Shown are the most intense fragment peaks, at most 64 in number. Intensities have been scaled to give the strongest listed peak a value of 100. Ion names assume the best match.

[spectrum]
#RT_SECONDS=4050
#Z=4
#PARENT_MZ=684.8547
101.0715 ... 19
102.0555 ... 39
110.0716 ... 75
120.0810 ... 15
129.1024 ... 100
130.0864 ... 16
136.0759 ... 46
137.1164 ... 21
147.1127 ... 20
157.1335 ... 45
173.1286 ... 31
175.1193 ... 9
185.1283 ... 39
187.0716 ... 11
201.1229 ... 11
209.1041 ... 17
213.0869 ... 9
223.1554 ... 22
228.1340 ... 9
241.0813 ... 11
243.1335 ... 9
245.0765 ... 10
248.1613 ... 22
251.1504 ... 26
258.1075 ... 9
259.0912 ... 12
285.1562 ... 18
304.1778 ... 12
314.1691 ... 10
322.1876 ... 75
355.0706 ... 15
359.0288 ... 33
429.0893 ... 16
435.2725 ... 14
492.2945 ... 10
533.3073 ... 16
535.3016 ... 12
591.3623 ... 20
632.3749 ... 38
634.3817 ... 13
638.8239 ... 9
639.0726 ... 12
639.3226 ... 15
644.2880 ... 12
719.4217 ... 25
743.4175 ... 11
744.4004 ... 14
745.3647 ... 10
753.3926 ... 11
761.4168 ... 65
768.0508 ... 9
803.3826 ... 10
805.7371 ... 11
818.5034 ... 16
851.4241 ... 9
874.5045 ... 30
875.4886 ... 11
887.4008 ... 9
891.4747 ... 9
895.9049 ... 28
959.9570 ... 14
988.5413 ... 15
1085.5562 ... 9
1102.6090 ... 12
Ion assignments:
mz,ion
101.0715,immonium Q
102.0555,immonium E
110.0716,immonium H
129.1024,y1-18
130.0864,y1-17
147.1127,y1
157.1335,a2
185.1283,b2
187.0716,internal-GE
209.1041,internal-AH
223.1554,internal-HL-28
228.1340,internal-VQ
241.0813,internal-EE-18
243.1335,internal-LE
245.0765,internal-ED
248.1613,y2
251.1504,internal-HL
259.0912,internal-EE
285.1562,internal-GVQ
304.1778,b3-18
322.1876,b3
435.2725,b4
492.2945,b5
533.3073,y4
591.3623,b6
632.3749,y5
638.8239,y22(4+)
639.0726,y22(4+) isotope
639.3226,y22(4+) 2nd isotope
719.4217,b7
743.4175,y6-18
744.4004,y6-17
745.3647,y12(2+)
753.3926,b14(2+)
761.4168,y6
768.0508,y20(3+)
805.7371,y21(3+)
818.5034,b8
851.4241,y22(3+)
874.5045,y7
887.4008,y15-17(2+)
895.9049,y15(2+)
959.9570,y16(2+)
988.5413,y8
1085.5562,y9-17
Proposed sequence: LAHLGVQVKGEDEEENNLEVRETK (prob. 99%)
Error: +6.2 ppm; Organism: Homo sapiens; Order taken from the database: L1-A2, G10-D12, E15-N16, R21-E22

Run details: Organism: Homo sapiens. The sample: material: breast tumour tissue (FFPE) spiked with super-SILAC mix. Proteolysis: trypsin. Note that fragmentation was by HCD.